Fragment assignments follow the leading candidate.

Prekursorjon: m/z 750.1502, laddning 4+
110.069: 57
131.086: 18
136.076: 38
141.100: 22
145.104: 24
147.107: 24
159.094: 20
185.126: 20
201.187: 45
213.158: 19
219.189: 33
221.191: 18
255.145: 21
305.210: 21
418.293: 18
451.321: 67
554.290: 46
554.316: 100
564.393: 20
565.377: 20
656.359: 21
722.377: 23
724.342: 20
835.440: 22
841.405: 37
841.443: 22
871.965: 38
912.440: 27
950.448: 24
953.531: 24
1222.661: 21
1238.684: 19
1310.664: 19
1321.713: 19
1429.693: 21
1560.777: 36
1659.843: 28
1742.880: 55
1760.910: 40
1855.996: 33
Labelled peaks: 841.405 = y9+, 912.440 = y10+, 835.440 = b5+, 1310.664 = b10+, 724.342 = b11++, 1560.777 = b12+, 1659.843 = b13+, 1760.910 = b14+, 1222.661 = b21++, 255.145 = y2-NH3+, 554.290 = y12-NH3++, 1321.713 = y14-NH3+, 1429.693 = b11-H2O+, 1742.880 = b14-H2O+, 1855.996 = b15-H2O+, 213.158 = LV internal, 110.069 = immonium H, 305.210 = tag ion
Peptide call: [iTRAQ8plex]-STDNLN[Deamidated]SSVSHLVTIVLADATPAGGPR, 55% / other, 45%

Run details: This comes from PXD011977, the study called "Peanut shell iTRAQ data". Sample source (organism): Arachis hypogaea. Conditions of this sample: run type: fraction series; material: shell; extract: high-pH reversed-phase peptide fraction; itraq channels: mixed treatment conditions. enzyme=trypsin. Instrument used: TripleTOF 5600.